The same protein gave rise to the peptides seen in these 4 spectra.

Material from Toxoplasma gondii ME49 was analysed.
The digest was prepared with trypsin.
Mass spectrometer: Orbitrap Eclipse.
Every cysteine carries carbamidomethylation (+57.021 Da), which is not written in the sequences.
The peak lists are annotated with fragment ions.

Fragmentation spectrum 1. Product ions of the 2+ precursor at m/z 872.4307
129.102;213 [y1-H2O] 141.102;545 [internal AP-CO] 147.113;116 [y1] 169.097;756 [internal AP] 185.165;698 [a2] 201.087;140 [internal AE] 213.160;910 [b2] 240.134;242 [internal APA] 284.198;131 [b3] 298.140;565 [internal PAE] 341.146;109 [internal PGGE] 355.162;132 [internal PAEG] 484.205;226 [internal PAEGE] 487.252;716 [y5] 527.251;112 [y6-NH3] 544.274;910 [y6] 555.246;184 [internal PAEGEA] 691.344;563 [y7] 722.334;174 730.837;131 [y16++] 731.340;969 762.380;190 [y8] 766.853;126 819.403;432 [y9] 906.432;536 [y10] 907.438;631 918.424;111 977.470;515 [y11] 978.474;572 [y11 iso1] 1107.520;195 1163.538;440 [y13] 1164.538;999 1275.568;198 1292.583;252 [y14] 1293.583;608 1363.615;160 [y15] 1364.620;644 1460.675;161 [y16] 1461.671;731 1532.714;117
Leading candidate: VLAPAEGEASGAFGPGGEK
P(correct): 99%

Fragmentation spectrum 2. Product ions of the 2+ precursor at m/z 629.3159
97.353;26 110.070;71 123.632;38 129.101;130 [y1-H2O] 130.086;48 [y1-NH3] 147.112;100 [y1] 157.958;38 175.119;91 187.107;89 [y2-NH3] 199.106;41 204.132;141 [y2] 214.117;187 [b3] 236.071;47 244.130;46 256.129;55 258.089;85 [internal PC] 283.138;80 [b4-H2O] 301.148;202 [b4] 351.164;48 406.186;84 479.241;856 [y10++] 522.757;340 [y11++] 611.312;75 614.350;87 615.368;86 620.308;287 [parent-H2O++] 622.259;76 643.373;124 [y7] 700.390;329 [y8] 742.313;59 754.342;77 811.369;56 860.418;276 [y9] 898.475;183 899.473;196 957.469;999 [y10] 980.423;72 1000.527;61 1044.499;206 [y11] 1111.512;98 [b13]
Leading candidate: GGVSPCGPATAVGK
P(correct): 99%

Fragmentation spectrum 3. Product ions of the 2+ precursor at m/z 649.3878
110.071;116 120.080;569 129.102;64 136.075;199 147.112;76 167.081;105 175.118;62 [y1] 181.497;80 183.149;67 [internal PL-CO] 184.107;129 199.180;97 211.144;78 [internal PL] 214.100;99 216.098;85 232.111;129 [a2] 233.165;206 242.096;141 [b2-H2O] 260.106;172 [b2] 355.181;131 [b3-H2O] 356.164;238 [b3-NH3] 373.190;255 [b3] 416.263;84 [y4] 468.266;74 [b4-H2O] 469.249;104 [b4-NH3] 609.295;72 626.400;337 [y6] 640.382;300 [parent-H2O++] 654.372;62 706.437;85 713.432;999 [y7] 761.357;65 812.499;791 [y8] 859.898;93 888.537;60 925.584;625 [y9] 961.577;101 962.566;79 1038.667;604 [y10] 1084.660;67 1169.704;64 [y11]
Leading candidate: QMLLVSPLLAGR
P(correct): 99%

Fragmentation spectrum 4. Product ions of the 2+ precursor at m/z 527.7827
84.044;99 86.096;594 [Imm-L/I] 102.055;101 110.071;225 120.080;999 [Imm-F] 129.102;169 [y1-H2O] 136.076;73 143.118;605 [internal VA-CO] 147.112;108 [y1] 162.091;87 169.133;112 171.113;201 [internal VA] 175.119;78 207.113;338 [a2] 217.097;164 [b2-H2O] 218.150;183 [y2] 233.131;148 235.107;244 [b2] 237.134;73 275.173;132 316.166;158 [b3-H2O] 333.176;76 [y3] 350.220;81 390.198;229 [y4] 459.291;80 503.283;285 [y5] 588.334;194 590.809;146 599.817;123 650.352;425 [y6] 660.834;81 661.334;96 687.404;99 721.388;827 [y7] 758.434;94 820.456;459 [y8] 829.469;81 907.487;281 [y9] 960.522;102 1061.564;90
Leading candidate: FSVAFLGDAK
P(correct): 99%

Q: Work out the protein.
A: AP2 domain transcription factor AP2X-1 (AP2X1, S8G6D4).

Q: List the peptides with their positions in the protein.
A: GGVSPCGPATAVGK (391-404), VLAPAEGEASGAFGPGGEK (574-592), FSVAFLGDAK (1013-1022), QMLLVSPLLAGR (1053-1064).

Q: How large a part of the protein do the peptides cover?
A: 55 of the 1292 residues, or 4%.